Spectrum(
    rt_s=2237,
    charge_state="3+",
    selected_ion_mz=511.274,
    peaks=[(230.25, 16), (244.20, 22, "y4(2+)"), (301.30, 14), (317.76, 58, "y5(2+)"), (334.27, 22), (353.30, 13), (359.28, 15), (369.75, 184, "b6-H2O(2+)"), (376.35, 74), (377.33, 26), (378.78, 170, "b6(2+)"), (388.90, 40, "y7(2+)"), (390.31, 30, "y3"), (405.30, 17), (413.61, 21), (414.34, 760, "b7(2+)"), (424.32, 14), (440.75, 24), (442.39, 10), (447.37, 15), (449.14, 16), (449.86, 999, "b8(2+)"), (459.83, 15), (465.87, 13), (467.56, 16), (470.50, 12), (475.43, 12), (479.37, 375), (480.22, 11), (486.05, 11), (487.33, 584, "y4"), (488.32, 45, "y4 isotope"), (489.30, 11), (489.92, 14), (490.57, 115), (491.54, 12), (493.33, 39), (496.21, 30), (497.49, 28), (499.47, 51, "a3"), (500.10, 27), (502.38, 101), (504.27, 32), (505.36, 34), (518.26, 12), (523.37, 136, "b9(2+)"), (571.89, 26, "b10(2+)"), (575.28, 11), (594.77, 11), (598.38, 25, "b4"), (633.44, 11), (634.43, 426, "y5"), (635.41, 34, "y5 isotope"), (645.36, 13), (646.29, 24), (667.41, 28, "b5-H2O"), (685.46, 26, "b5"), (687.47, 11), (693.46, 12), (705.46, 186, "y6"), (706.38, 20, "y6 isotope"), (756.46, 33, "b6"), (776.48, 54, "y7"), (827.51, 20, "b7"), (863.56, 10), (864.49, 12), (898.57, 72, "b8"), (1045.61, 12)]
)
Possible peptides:
1. [TMT6plex]-EPAASAAAFPSQR 99%
Modifications: a TMT 6/10/11-plex tag on the N-terminus | Formula: C64[13C]4H107N18[15N]O21 | Calculated mass: 1530.7993 Da | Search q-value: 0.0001 | Observed mass: 1530.800 Da | Stretches of unproven order: E1-A4, S11-R13

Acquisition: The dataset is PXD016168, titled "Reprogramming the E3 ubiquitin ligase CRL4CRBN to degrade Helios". This one is from Homo sapiens. Recorded for this sample: run type: fraction series; strain: Jurkat; material: cells; health: T-cell acute lymphoblastic leukemia cell line; time: 4 hours; tmt channels: vehicle (DMSO) x3, ALV1 1 µM, ALV2 1 µM; fraction: 11. Proteolytic enzyme: trypsin. Mass spectrometer Orbitrap Fusion Lumos, fragmentation CID. Expect fragment mass errors of up to 0.5 m/z.